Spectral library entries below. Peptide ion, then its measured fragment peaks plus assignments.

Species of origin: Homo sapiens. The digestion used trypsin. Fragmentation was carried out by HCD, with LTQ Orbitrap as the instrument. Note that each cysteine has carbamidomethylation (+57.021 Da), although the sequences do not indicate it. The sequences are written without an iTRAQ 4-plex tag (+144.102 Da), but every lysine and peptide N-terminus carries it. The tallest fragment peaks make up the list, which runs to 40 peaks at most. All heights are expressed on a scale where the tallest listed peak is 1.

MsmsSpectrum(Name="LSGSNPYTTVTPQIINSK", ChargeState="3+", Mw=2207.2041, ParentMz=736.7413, x=[129.065, 136.076, 139.086, 145.113, 185.092, 201.123, 226.118, 233.128, 258.197, 291.218, 301.196, 339.203, 344.159, 350.692, 360.239, 372.270, 378.249, 400.264, 402.249, 414.758, 471.270, 472.286, 472.791, 475.264, 482.746, 483.250, 489.279, 492.292, 558.303, 575.327, 585.312, 588.350, 592.353, 603.324, 605.376, 633.329, 700.374, 718.461, 863.439, 943.569], I=[0.03, 0.06, 0.03, 0.10, 0.04, 0.04, 0.23, 0.11, 0.06, 0.13, 0.06, 0.06, 0.05, 0.03, 0.03, 0.03, 0.26, 0.05, 0.04, 0.03, 0.09, 0.03, 0.04, 0.08, 0.03, 0.03, 0.05, 0.38, 0.06, 0.04, 0.17, 0.03, 0.04, 1.00, 0.29, 0.03, 0.05, 0.13, 0.04, 0.07], ann=["", "immonium Y", "", "", "", "internal-TV", "internal-PQ", "", "b1", "y1", "", "internal-PQI", "", "", "y2-H2O", "", "y2", "", "b3", "y6-H2O++", "b4-H2O", "y7++", "", "y3-NH3", "", "", "b4", "y3", "", "a5", "b5-H2O", "y4-NH3", "", "b5", "y4", "", "b6", "y5", "b7", "y7"])
Reliability: firm, 99%